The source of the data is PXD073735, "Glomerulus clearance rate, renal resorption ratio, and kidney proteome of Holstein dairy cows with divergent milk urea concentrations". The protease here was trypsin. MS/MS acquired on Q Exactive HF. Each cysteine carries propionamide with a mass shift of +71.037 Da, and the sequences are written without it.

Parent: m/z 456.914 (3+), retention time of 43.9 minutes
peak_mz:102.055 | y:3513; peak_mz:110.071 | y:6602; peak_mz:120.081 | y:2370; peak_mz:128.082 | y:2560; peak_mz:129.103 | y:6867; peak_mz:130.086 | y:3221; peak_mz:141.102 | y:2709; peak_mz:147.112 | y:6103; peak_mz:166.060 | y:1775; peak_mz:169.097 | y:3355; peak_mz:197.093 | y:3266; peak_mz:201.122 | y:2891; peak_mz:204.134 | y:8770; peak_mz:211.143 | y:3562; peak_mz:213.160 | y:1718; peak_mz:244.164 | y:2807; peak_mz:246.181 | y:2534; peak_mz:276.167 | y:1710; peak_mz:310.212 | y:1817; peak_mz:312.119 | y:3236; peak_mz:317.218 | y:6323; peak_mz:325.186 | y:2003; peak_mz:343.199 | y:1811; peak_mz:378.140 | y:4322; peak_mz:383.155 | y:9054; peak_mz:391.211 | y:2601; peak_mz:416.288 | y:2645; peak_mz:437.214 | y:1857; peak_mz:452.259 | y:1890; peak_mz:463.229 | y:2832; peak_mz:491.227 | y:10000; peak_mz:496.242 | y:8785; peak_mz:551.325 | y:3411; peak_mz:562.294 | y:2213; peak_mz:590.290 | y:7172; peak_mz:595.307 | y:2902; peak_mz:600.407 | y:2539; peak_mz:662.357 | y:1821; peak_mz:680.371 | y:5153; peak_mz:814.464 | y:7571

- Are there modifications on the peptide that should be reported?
  Yes, specifically formylation on the N-terminus.

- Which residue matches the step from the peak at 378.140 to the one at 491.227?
  That is a gap of 113.087, so it matches leucine or isoleucine (L/I) (residue mass 113.084).

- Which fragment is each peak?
  147.112  y1 +K
244.164  y2 +P
452.259  y4 +AH
551.325  y5 +V
276.167  y5(2+)
680.371  y6 +E
166.060  b1 +[Formyl]-H
378.140  b3 +PD
491.227  b4 +L
590.290  b5 +V
129.103  y1-18
130.086  y1-17
662.357  y6-18
463.229  a4
562.294  a5
437.214  int(EVAH)
102.055  E immonium
110.071  H immonium

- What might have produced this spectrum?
  [Formyl]-HPDLVVEVAHPK (probable)

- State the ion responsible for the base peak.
  The signal at m/z 491.227 corresponds to b4, namely the first 4 residues (HPDL), charge 1+.